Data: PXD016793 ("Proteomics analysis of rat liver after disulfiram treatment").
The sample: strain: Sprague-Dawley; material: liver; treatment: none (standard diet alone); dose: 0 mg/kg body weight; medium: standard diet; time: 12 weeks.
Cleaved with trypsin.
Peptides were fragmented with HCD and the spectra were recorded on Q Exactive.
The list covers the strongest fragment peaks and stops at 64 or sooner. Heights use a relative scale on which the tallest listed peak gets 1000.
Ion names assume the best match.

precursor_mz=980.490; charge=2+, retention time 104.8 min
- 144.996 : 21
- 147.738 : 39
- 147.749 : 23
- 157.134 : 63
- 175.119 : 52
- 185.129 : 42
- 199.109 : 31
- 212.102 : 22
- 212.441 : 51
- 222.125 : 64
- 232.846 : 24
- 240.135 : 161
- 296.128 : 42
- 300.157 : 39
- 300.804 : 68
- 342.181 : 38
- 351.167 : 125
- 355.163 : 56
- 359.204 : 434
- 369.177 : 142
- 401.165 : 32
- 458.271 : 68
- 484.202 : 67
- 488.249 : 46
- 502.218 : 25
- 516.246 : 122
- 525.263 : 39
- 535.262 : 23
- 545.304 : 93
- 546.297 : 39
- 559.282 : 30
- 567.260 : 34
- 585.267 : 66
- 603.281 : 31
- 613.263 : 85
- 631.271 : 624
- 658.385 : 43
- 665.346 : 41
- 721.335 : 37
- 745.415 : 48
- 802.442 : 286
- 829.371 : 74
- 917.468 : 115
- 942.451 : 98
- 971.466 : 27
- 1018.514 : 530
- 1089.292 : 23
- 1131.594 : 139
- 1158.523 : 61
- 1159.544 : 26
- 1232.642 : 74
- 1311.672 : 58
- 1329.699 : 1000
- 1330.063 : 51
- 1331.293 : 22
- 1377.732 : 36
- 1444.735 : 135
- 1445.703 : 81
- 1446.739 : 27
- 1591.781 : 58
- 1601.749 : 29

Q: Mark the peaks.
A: {"y1 +R": 175.12, "y3 +PS": 359.20, "y4 +V": 458.27, "y5 +S": 545.30, "y6 +L": 658.39, "y7 +S": 745.42, "y8 +G": 802.44, "y9 +D": 917.47, "y10 +T": 1018.51, "y11 +I": 1131.59, "y12 +T": 1232.64, "y13 +P": 1329.70, "y13++": 665.35, "y14 +D": 1444.74, "y15 +F": 1591.78, "b2 +[Gln->pyro-Glu]-QK": 240.14, "b3 +E": 369.18, "b4 +F": 516.25, "b5 +D": 631.27, "b7 +PT": 829.37, "b8 +I": 942.45, "b10 +TD": 1158.52, "b15": 1601.75, "y3-NH3": 342.18, "y13-H2O": 1311.67, "b2-H2O": 222.13, "b3-H2O": 351.17, "b5-H2O": 613.26, "a4": 488.25, "precursor-H2O++": 971.47, "internal-PT": 199.11}

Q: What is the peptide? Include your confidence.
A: [Gln->pyro-Glu]-QKEFDPTITDGSLSVPSR
Est. probability: 99%

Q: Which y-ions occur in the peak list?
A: y1, y3, y4, y5, y6, y7, y8, y9, y10, y11, y12, y13, y14 and y15.

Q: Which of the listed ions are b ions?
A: b2, b3, b4, b5, b7, b8, b10 and b15.

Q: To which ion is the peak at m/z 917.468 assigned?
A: The annotation at m/z 917.468 is y9, which stands for the last 9 residues (DGSLSVPSR), charge 1+.